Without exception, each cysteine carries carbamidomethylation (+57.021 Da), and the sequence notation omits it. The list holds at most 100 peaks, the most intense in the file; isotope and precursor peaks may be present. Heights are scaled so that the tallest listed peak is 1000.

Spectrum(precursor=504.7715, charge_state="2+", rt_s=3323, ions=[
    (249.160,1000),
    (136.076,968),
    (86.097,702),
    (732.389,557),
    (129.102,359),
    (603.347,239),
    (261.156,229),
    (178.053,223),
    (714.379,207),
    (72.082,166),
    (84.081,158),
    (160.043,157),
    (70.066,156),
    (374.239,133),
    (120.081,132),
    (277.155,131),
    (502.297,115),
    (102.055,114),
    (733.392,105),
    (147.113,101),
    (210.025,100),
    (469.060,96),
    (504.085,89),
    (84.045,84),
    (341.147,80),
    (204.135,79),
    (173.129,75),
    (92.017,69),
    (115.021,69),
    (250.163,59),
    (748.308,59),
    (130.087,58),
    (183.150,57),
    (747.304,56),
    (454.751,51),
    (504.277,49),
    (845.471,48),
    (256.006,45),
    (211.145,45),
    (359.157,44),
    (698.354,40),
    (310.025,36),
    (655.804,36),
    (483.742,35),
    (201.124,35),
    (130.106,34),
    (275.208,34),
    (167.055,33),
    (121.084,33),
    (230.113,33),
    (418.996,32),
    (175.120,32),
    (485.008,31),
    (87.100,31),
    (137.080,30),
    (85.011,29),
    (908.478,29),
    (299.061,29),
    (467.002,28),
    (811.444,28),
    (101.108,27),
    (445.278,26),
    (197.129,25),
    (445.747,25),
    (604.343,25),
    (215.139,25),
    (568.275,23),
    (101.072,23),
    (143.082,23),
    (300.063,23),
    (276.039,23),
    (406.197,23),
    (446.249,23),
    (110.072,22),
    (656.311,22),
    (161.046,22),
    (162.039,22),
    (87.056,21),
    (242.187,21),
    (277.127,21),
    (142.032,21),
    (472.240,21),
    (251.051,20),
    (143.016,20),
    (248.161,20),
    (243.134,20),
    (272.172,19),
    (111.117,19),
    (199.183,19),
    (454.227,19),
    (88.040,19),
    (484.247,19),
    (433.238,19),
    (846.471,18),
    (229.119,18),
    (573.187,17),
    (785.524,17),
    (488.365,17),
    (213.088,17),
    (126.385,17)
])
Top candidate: YIETGALGGK
Assignment confidence: near certain
Modifications: none; Precursor mass error: -0.3 ppm; Share of listed intensity explained: 66%; Neutral mass: 1007.528 Da; Order not fixed by the main ion series: none
Fragment annotation: 84.045 immonium E-H2O; 84.081 immonium K-NH3; 86.097 immonium L/I; 87.100 immonium L/I M+1; 101.108 immonium K; 102.055 immonium E; 129.102 y1-H2O; 130.087 y1-NH3; 130.106 y1-H2O M+1; 136.076 immonium Y; 137.080 immonium Y M+1; 147.113 y1; 204.135 y2; 215.139 IE-CO internal; 230.113 TGA internal; 243.134 IE internal; 249.160 a2; 250.163 a2 M+1; 261.156 y3; 277.155 b2; 359.157 ETGA internal; 374.239 y4; 406.197 b3; 445.278 y5; 502.297 y6; 603.347 y7; 714.379 y8-H2O; 732.389 y8; 733.392 y8 M+1; 845.471 y9; 846.471 y9 M+1

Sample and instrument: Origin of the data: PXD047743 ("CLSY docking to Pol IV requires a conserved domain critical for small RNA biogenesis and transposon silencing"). The sample comes from Arabidopsis thaliana. The sample: material: flowers, immunoprecipitated. The protein sample was treated with trypsin for digestion. Instrument | Q Exactive.